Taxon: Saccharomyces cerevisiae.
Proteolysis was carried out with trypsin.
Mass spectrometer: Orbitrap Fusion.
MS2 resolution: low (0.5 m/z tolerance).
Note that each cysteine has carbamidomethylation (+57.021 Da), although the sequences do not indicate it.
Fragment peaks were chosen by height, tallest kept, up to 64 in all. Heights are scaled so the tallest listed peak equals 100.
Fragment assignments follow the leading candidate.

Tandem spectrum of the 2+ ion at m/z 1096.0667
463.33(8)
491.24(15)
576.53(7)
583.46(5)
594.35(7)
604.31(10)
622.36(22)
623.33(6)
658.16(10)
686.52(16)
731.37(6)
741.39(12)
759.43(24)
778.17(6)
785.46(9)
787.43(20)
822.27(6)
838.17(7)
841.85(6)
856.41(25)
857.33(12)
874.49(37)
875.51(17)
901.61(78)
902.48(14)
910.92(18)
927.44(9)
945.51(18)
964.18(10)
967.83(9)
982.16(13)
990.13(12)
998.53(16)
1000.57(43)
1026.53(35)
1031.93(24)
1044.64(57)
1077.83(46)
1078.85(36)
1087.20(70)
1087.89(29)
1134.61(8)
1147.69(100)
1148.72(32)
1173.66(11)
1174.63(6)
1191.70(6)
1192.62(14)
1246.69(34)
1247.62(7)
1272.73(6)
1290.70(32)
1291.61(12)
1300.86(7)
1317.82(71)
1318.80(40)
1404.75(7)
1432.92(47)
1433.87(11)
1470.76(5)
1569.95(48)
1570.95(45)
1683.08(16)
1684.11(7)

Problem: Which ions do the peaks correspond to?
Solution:
- 686.52: y6
- 787.43: y7 +T
- 901.61: y8 +N
- 1000.57: y9 +V
- 1147.69: y10 +F
- 1246.69: y11 +V
- 1317.82: y12 +A
- 1432.92: y13 +D
- 1569.95: y14 +H
- 785.46: y14(2+)
- 1683.08: y15 +L
- 1031.93: y18(2+) +LEH
- 622.36: b5
- 759.43: b6 +H
- 874.49: b7 +D
- 945.51: b8 +A
- 1044.64: b9 +V
- 1191.70: b10 +F
- 1290.70: b11 +V
- 1404.75: b12 +N
- 1300.86: y12-NH3
- 491.24: b4-H2O
- 604.31: b5-H2O
- 741.39: b6-H2O
- 856.41: b7-H2O
- 927.44: b8-H2O
- 1026.53: b9-H2O
- 1173.66: b10-H2O
- 1272.73: b11-H2O
- 594.35: a5
- 731.37: a6
- 1087.20: parent-H2O(2+)
- 1087.89: parent-NH3(2+)
- 623.33: b5 M+1
- 857.33: b7-H2O M+1
- 875.51: b7 M+1
- 902.48: y8 M+1
- 1148.72: y10 M+1
- 1247.62: y11 M+1
- 1291.61: b11 M+1
- 1318.80: y12 M+1
- 1433.87: y13 M+1
- 1570.95: y14 M+1
- 1684.11: y15 M+1

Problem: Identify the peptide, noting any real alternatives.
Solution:
#1 ELEHLHDAVFVNTGLQNVR	firm

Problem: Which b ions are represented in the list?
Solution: b5, b6, b7, b8, b9, b10, b11 and b12.

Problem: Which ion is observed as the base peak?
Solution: m/z 1147.69 is y10: the last 10 residues (FVNTGLQNVR), charge 1+.